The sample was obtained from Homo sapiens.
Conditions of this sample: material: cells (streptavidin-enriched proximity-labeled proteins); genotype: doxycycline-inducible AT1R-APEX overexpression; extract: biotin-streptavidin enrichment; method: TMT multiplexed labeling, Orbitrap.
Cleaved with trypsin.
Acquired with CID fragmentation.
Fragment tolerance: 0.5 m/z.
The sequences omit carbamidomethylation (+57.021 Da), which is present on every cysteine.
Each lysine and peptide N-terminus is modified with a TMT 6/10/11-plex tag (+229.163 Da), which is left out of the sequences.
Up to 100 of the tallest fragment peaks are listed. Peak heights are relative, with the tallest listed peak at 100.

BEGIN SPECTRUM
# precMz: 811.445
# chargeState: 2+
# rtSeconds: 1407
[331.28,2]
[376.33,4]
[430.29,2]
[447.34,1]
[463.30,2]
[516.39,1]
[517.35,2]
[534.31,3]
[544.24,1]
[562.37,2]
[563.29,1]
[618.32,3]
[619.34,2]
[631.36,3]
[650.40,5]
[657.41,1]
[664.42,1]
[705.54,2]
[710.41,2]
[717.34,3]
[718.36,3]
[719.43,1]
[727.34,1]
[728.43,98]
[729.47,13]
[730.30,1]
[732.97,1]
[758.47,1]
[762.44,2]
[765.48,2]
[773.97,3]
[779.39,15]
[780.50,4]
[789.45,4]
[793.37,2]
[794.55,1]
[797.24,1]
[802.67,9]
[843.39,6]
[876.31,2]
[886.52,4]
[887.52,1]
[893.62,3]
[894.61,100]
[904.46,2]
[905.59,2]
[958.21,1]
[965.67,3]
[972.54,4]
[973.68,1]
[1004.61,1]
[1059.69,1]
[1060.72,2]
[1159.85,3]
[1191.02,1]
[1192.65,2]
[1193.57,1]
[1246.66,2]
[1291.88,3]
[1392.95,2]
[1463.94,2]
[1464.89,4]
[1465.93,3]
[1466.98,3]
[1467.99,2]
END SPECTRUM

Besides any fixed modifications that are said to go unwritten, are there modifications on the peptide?
None to report.

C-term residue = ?
Lysine, written K.

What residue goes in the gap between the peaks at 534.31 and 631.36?
The match is proline (P): gap 97.05, residue mass 97.05.

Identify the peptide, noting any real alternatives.
1. TVSFDDPPSAK 0.99

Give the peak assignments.
376.33  y1+
447.34  y2+
534.31  y3+
631.36  y4+
710.41  y5-H2O+
728.43  y5+
729.47  y5+ isotope
779.39  b5+
780.50  b5+ isotope
802.67  precursor-H2O++
843.39  y6+
876.31  b6-H2O+
894.61  b6+